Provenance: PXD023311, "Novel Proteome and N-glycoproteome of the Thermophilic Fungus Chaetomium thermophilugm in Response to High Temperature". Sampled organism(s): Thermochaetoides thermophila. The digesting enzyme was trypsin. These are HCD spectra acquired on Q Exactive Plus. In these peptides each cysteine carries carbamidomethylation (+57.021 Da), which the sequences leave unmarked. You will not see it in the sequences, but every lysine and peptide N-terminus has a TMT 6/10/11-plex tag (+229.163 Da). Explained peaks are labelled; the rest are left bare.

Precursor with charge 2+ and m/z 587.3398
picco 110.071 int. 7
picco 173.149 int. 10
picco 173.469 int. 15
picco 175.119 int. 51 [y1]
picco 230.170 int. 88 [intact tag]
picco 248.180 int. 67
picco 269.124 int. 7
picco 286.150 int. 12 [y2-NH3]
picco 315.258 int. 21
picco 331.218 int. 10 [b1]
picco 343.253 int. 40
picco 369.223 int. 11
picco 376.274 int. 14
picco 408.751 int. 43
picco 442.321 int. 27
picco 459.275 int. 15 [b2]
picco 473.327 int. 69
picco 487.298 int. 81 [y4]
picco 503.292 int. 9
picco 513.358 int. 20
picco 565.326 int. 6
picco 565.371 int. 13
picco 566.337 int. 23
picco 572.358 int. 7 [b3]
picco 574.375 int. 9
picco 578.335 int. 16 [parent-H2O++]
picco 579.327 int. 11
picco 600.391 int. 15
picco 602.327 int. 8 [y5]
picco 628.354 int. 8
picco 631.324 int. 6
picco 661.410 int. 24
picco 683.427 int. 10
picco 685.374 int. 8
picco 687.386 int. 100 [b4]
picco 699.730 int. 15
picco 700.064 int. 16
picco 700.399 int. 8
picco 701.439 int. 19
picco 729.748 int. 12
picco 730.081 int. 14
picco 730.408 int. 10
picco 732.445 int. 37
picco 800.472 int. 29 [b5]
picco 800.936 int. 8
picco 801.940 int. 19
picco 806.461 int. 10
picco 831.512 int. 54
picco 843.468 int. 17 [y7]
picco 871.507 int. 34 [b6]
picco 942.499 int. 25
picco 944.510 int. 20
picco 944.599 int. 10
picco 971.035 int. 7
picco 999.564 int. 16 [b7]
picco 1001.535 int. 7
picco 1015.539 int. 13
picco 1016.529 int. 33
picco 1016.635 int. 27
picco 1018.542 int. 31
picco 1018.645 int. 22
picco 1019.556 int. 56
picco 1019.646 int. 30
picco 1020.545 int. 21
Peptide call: TQIDLAQR
Confidence: 99%
Other candidates: n/a
Mods: only the fixed ones
Elemental formula: C47[13C]4H89N14[15N]O16
Calculated monoisotopic mass: 1172.6716 Da
Mass error: -5.6 ppm
Matched intensity: 32%
Backbone bonds with an ion: 7 of 7
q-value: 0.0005
Probably mixed in: IVASTPK (2+, m/z 587.38): y1 376.27; b2 442.32; y2 473.33; b3 513.36; y3 574.38; b4 600.39; y4 661.41; b5 701.44; y5 732.45; y6 831.51